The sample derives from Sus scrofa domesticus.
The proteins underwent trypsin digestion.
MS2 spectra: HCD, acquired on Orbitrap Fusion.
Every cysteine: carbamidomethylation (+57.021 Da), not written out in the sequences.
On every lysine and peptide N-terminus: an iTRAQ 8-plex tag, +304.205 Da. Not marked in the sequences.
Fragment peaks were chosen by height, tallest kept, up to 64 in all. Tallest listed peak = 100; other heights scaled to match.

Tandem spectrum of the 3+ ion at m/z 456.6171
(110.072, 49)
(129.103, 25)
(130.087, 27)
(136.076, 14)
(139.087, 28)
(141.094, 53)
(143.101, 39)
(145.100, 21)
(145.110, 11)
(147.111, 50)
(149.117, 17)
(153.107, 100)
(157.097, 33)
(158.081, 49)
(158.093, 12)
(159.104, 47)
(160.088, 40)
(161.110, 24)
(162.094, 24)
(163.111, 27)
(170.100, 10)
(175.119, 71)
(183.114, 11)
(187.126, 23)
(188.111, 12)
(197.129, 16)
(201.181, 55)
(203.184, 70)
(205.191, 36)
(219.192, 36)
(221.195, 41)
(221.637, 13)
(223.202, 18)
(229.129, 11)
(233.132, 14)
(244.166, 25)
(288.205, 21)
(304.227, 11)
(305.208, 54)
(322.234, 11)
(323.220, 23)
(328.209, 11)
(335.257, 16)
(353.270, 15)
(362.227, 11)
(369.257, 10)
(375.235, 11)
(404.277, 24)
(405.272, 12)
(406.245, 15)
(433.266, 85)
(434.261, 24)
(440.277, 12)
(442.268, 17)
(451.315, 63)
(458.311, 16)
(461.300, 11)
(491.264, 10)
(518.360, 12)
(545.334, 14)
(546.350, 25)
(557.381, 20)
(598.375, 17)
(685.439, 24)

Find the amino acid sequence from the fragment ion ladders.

Neutral mass 1366.829 Da (precursor m/z 456.6171, 3+).

Start at 19.018 (water plus a proton) and follow the y series from the C-terminus:
y1 175.119: +156.101 = R
y? 458.311: +283.192 = a stretch of undetermined residues
y? 557.381: +99.070 = V
y? 685.439: +128.058 = Q
From: last y ion; to: whole peptide (MH+); difference: 682.40 = a stretch of undetermined residues

Take a proton (1.007) as the start and read the b series from the N-terminus:
b1 433.266: +432.259 = Q with the terminal +304.21
b2 546.350: +113.084 = L/I

Between the cleavages of b 546.350 and y 685.439, by the precursor mass: 137.06 = H

That gives QLHQV[gap 283.192]R; these steps do not settle the rest. L stands for leucine or isoleucine, which have the same mass.

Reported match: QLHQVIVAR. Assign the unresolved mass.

Gap 283.192 -> IVA (283.190)
Total: 1366.835 Da calculated, 1366.829 Da from the precursor.

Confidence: 0.99
Fragment annotation: 110.072 = H immonium | 158.093 = y1-NH3 | 175.119 = y1 | 229.129 = y2-NH3 | 405.272 = a1 | 406.245 = b4++ | 433.266 = b1 | 458.311 = y4 | 518.360 = a2 | 546.350 = b2 | 557.381 = y5 | 685.439 = y6